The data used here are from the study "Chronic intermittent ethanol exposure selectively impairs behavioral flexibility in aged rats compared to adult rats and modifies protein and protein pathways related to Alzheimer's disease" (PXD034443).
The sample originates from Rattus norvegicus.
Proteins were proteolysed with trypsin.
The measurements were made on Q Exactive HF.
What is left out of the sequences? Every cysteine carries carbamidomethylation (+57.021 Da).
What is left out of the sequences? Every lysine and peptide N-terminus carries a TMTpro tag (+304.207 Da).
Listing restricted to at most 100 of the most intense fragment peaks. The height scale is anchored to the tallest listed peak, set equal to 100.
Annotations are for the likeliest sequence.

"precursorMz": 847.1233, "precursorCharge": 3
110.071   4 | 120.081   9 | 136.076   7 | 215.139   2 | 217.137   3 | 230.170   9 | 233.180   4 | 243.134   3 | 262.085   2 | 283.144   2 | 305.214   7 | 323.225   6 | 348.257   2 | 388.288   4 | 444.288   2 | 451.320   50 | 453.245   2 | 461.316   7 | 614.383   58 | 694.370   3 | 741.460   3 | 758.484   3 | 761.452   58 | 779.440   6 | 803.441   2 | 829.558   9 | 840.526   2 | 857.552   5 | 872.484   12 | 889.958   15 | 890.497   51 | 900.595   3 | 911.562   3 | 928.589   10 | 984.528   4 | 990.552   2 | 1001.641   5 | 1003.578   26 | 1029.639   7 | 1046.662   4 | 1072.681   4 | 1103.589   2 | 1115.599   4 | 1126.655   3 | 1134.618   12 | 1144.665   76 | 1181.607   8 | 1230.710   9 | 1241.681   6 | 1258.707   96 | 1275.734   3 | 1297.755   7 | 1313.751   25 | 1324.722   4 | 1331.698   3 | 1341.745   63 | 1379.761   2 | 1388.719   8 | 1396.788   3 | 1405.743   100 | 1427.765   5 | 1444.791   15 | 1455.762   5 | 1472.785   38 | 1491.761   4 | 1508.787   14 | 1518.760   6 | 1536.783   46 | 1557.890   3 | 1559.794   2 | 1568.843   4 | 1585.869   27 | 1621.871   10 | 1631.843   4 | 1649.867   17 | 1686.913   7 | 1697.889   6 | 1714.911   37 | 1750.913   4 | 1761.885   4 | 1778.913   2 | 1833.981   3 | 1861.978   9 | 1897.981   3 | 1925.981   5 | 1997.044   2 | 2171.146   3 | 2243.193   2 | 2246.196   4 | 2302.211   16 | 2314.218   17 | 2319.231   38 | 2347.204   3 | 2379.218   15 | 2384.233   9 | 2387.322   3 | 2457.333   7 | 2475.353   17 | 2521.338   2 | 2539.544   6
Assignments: y1 +K = 451.320 | y2 +Y = 614.383 | y3 +F = 761.452 | y4 +E = 890.497 | y5 +L = 1003.578 | y6 +M = 1134.618 | b1 +R = 461.316 | b4 +PLS = 758.484 | b5 +V = 857.552 | b6 +A = 928.589 | b7 +T = 1029.639 | b8 +D = 1144.665 | b9 +N = 1258.707 | b10 +M[Oxidation] = 1405.743 | b11 +M = 1536.783 | b12 +L = 1649.867 | b13 +E = 1778.913 | b13++ = 889.958 | b14 +F = 1925.981 | y4-H2O = 872.484 | y8-CH4SO = 1331.698 | b4-NH3 = 741.460 | b5-NH3 = 840.526 | b6-NH3 = 911.562 | b8-H2O = 1126.655 | b9-NH3 = 1241.681 | b10-CH4SO = 1341.745 | b10-NH3 = 1388.719 | b10-H2O++ = 694.370 | b11-CH4SO = 1472.785 | b11-H2O = 1518.760 | b12-CH4SO = 1585.869 | b12-H2O = 1631.843 | b13-CH4SO = 1714.911 | b13-NH3 = 1761.885 | b14-CH4SO = 1861.978 | a5 = 829.558 | a6 = 900.595 | a7 = 1001.641 | a9 = 1230.710 | a11 = 1508.787 | a12 = 1621.871 | a13 = 1750.913 | a14 = 1897.981 | LE-CO internal = 215.139 | LE internal = 243.134 | NM[Oxidation] internal = 262.085 | F immonium = 120.081 | Y immonium = 136.076 | tag ion = 305.214
Peptide call: RPLSVATDNM[Oxidation]MLEFYK 99%
Matched intensity: 75%
Bonds covered: 13 of 15
Protein match: Rho GTPase-activating protein 44 (Arhgap44, F1LQX4)
Neutral mass: 2538.348 Da